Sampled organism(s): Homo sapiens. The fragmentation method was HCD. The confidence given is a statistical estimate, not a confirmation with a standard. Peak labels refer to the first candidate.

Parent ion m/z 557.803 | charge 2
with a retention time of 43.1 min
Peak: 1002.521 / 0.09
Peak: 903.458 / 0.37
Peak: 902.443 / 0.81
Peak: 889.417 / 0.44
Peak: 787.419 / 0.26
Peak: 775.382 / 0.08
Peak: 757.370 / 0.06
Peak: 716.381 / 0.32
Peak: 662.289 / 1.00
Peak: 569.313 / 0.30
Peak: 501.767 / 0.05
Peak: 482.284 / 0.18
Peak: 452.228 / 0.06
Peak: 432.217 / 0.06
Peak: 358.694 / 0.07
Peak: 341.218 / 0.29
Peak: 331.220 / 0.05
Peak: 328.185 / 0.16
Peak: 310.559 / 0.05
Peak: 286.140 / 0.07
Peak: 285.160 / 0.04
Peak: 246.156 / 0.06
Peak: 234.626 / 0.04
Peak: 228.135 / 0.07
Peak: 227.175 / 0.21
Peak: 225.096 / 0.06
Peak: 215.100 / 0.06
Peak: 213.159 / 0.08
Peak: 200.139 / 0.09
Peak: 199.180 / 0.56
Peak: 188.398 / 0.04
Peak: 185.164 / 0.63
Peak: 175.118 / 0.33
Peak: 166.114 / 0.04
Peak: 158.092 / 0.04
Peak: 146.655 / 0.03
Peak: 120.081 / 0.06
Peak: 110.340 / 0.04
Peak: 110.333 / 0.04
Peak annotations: 175.118 = y1+, 246.156 = y2+, 482.284 = y4+, 569.313 = y5+, 285.160 = y5++, 716.381 = y6+, 358.694 = y6++, 787.419 = y7+, 902.443 = y8+, 213.159 = b2+, 328.185 = b3+, 158.092 = y1-NH3+, 185.164 = a2+, 215.100 = VD internal, 225.096 = SH internal, 286.140 = VDA internal, 120.081 = immonium F
Sequence: LVDAFSHVAR
ID confidence: high, 99%
Modifications: none | Calculated mass: 1113.5931 Da | Explained intensity: 49% | Protein: Regulation of nuclear pre-mRNA domain-containing protein 1B (RPRD1B, Q9NQG5) | Residues: 85-94 | Protein's organism: Homo sapiens | Measured neutral mass: 1113.591 Da | Order not shown by the fragments: L1-V2, H7-V8